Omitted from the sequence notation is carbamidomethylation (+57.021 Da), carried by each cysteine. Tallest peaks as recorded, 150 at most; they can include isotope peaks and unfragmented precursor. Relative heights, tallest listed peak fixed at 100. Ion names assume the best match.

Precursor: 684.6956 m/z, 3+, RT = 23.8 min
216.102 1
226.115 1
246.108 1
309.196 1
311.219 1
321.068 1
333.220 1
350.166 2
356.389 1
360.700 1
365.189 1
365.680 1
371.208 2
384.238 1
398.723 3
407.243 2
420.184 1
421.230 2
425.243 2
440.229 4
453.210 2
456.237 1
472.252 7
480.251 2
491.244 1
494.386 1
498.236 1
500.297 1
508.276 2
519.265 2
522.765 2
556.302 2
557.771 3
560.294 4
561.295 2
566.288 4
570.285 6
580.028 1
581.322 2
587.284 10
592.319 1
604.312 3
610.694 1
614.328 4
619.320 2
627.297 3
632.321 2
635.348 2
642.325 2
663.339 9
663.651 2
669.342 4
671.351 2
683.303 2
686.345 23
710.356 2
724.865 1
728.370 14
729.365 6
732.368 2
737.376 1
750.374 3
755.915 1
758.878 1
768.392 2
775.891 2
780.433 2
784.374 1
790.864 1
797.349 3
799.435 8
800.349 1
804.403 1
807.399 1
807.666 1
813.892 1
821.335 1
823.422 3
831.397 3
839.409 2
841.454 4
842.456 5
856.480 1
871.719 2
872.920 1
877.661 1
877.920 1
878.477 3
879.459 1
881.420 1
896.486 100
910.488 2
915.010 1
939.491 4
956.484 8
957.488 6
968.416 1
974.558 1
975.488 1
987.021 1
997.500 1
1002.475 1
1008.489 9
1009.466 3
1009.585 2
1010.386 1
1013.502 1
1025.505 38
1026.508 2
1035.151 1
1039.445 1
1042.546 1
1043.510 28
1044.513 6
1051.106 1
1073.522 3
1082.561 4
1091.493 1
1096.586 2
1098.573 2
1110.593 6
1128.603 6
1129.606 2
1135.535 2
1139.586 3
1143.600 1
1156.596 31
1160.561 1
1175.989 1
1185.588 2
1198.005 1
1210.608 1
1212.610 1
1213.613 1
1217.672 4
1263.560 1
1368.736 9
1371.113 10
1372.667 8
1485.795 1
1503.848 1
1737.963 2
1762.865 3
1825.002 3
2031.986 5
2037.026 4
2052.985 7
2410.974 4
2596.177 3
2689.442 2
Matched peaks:
  371.208 y(3)
  472.252 y(4)
  587.284 y(5)
  686.345 y(6)
  799.435 y(7)
  896.486 y(8)
  1009.585 y(9)
  1096.586 y(10)
  384.238 b(3)
  614.328 b(5)
  728.370 b(6)
  841.454 b(7)
  421.230 b(7)^2
  956.484 b(8)
  1043.510 b(9)
  1156.596 b(10)
  878.477 y(8)-H2O
  879.459 y(8)-NH3
  440.229 y(8)-NH3^2
  710.356 b(6)-H2O
  1025.505 b(9)-H2O
  1139.586 b(10)-NH3
  570.285 b(10)-NH3^2
  1128.603 a(10)
  425.243 internal PLVD
  453.210 internal VDTH
  957.488 b(8)+i
  1026.508 b(9)-H2O+i
  1044.513 b(9)+i
  1129.606 a(10)+i
Candidates, best first: {"NLRETNLDSLPLVDTHSK": "high, 99%"}
PTMs: none
Molecular formula: C87H146N26O31
Theoretical neutral mass: 2051.0647 Da
Error: +0.1 ppm
Explained intensity: 55%
Cleavages seen: 12 of 17
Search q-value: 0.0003
Organism: Homo sapiens
Observed mass: 2051.065 Da
Cleavage: one end was not made by the enzyme

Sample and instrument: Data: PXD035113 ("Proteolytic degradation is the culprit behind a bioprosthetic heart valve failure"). The sample is from Homo sapiens. The digestion used trypsin. The data come from maXis.